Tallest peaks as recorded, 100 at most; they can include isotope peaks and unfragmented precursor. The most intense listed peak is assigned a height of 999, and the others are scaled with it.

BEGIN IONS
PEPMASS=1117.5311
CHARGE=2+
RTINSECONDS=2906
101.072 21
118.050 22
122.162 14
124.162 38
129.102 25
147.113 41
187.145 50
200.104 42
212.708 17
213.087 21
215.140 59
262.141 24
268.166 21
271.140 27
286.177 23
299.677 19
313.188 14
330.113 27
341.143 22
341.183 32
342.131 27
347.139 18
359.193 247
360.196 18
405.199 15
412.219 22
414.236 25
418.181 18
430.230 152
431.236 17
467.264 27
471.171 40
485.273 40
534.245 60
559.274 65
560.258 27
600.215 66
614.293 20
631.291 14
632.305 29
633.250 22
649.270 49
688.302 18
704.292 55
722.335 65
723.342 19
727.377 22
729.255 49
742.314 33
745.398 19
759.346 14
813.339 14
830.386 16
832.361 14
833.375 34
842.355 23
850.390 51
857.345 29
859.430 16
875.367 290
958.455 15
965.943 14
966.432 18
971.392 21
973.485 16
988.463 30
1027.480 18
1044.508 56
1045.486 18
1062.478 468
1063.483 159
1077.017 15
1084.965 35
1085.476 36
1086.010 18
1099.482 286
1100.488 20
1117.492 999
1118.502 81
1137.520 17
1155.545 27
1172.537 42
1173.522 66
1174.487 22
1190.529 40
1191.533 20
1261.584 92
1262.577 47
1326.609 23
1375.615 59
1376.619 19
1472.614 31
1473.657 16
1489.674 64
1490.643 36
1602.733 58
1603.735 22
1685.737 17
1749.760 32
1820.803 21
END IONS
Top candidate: TLAQAM(ox)LNNAQPDQYEAPDK
ID confidence: confident
Also possible: -
Modifications: oxidation on M6; Precursor error: +7.0 ppm; Explained intensity: 51%; Source protein: Transportin-1 (TNPO1, Q92973); Position in protein: 627-646; Protein's organism: Homo sapiens; Neutral mass: 2233.048 Da
Identified fragments:
imm Q: 101.07
y1-18: 129.10
y1: 147.11
a2: 187.15
internal AQ: 200.10
internal PD: 213.09
b2: 215.14
y2: 262.14
b3-18: 268.17
internal AQA: 271.14
b3: 286.18
internal LAQ: 313.19
y3-18: 341.18
internal QAM(ox): 347.14
y3: 359.19
y3+i: 360.20
y4-18: 412.22
b4: 414.24
y4: 430.23
y4+i: 431.24
b5-18: 467.26
b5: 485.27
y5: 559.27
b6-18: 614.29
y11^2: 631.29
b6: 632.31
internal PDQYE: 633.25
y12^2: 688.30
internal PDQYEA: 704.29
y6: 722.34
y6+i: 723.34
b7-18: 727.38
b7: 745.40
y7-17: 833.38
y7: 850.39
b8: 859.43
y17-18^2: 965.94
y17-17^2: 966.43
b9: 973.49
b10-17: 1027.48
b10: 1044.51
y9: 1062.48
y9+i: 1063.48
b11-17: 1155.55
y10-18: 1172.54
y10-17: 1173.52
y10: 1190.53
y10+i: 1191.53
y11: 1261.58
y11+i: 1262.58
y12: 1375.62
y12+i: 1376.62
y13-17: 1472.61
y13: 1489.67
y14: 1602.73
y14+i: 1603.74
y15: 1749.76
y16: 1820.80

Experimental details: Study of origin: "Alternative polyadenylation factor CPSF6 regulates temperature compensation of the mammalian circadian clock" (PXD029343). Species sampled: Homo sapiens. Recorded for this sample: strain: U-2 OS; material: cells. Digest: trypsin. Fragmentation by HCD; spectra measured on Q Exactive HF.